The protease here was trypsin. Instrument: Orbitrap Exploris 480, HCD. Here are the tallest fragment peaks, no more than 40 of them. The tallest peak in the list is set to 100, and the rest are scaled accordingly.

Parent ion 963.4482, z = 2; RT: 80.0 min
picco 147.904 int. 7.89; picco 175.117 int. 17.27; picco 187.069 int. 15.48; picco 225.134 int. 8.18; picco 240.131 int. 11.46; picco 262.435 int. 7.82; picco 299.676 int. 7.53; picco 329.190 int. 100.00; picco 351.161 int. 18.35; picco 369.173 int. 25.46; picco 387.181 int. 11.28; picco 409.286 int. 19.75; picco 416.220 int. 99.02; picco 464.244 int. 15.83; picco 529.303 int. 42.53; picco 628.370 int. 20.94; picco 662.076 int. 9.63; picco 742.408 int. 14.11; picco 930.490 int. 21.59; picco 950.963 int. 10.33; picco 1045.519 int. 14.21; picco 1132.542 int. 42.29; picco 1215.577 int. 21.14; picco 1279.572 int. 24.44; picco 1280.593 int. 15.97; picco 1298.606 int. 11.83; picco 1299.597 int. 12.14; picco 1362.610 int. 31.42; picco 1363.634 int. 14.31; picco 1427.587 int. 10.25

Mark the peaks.
175.117  y1 +R
329.190  y3 +PG
416.220  y4 +S
529.303  y5 +L
628.370  y6 +V
742.408  y7 +N
930.490  y9 +ST
1045.519  y10 +D
1132.542  y11 +S
1279.572  y12 +M(+15.99)
187.069  b2 +EG
387.181  b4 +VT
1215.577  y12-CH4SO
1362.610  y13-CH4SO
369.173  b4-H2O

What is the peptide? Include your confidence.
{"EGVTLM(+15.99)M(+15.99)SDSTNVLSPGR": "99%"}

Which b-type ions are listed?
b2 and b4.

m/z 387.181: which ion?
Peak at m/z 387.181, assigned b4: the first 4 residues (EGVT), charge 1+.

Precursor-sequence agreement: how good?
Calc. m/z 963.4508, error -2.7 ppm.